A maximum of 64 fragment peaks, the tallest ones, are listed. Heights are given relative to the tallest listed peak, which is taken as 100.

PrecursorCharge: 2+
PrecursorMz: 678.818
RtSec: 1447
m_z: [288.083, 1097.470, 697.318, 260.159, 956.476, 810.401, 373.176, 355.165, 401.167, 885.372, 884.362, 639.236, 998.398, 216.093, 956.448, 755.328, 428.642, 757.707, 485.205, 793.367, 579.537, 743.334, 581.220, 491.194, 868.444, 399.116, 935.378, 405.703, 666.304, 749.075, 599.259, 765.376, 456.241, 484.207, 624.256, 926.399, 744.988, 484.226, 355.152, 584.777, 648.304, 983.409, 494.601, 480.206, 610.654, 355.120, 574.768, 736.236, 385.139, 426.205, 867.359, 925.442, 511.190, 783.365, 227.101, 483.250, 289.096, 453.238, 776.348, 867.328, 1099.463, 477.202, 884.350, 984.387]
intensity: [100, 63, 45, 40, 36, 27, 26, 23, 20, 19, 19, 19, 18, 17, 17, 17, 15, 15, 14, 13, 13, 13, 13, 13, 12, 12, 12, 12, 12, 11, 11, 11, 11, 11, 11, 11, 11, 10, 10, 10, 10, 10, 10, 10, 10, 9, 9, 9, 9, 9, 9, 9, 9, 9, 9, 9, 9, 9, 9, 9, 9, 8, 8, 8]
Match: DGDLPEQENVLQ
ID confidence: 0.99
PTMs: none; Theoretical neutral mass: 1355.6205 Da; Explained intensity: 41%; Protein match: Perilipin-1 (Plin1, Q8CGN5); Species: Mus musculus; Order taken from the database: D1-D3, P5-Q7, L11-Q12
Peak annotations:
260.159: y2
288.083: b3
401.167: b4
456.241: y4-NH3
480.206: b5-H2O
484.207: int. PEQE
697.318: int. PEQENV
755.328: b7
867.328: b8-NH3
884.362: b8
885.372: b8 13C
956.476: y8
998.398: b9
1097.470: b10

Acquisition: The sample analysed here came from Mus musculus. Recorded for this sample: material: plasma; extract: endogenous peptide extract. Enzyme: none (no digestion step). The experiment used timsTOF HT as its mass spectrometer.